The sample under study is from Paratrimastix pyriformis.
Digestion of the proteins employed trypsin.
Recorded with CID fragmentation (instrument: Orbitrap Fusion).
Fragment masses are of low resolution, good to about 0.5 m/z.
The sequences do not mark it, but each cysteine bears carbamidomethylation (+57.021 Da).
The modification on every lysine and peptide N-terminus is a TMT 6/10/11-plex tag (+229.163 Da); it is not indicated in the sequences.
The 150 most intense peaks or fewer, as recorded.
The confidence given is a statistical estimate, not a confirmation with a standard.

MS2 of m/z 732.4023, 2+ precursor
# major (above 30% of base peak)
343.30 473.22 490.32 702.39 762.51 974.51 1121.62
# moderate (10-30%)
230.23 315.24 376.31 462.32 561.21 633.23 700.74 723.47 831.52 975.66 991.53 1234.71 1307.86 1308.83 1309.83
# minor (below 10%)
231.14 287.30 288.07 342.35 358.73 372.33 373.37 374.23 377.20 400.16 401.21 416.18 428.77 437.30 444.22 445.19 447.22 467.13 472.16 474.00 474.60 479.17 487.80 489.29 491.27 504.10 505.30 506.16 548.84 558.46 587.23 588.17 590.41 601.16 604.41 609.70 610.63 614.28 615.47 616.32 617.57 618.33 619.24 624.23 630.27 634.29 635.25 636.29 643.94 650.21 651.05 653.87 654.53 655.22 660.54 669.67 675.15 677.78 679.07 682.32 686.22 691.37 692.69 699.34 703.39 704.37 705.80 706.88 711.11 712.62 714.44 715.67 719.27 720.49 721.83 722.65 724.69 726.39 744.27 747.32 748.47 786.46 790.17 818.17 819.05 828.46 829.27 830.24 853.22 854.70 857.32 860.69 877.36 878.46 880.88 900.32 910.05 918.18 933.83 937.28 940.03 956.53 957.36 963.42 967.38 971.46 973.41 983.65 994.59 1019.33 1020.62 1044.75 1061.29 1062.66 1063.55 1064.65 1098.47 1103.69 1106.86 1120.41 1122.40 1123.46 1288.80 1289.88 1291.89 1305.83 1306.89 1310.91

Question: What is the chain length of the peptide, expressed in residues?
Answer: It has 8 residues.

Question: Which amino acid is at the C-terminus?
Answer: Lysine, symbol K.

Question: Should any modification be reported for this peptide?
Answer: No modifications to list.

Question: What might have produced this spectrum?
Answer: LFPDECPK, 99%

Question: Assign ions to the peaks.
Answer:
376.31	y(1)
473.22	y(2)
633.23	y(3)
762.51	y(4)
877.36	y(5)
974.51	y(6)
1121.62	y(7)
561.21	y(7)++
343.30	b(1)
490.32	b(2)
702.39	b(4)
831.52	b(5)
991.53	b(6)
615.47	y(3)-H2O
315.24	a(1)
462.32	a(2)
723.47	p-H2O++
377.20	y(1) isotope
491.27	b(2) isotope
634.29	y(3) isotope
703.39	b(4) isotope
878.46	y(5) isotope
975.66	y(6) isotope

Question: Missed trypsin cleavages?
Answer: There are none.